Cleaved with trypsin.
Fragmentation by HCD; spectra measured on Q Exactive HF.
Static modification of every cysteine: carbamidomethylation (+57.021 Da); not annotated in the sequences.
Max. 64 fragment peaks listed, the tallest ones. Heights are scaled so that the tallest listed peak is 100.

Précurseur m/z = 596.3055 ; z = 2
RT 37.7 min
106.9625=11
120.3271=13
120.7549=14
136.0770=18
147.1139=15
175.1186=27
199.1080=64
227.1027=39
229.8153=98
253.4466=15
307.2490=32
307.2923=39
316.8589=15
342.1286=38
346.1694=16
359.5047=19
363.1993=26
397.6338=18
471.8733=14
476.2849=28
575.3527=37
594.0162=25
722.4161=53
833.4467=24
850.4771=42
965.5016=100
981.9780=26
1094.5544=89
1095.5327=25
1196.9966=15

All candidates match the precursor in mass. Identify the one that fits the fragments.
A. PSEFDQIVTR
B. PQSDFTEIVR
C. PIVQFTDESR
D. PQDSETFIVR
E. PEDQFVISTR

E

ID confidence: very strong
What each peak is:
- 965.5016: y(8)
- 1094.5544: y(9)
- 199.1080: a(2)
- 722.4161: y(6)
- 850.4771: y(7)
- 227.1027: b(2)
- 342.1286: b(3)
- 575.3527: y(5)
- 476.2849: y(4)
- 175.1186: y(1)
- 363.1993: y(3)
- 833.4467: y(7)-NH3
- 346.1694: y(3)-NH3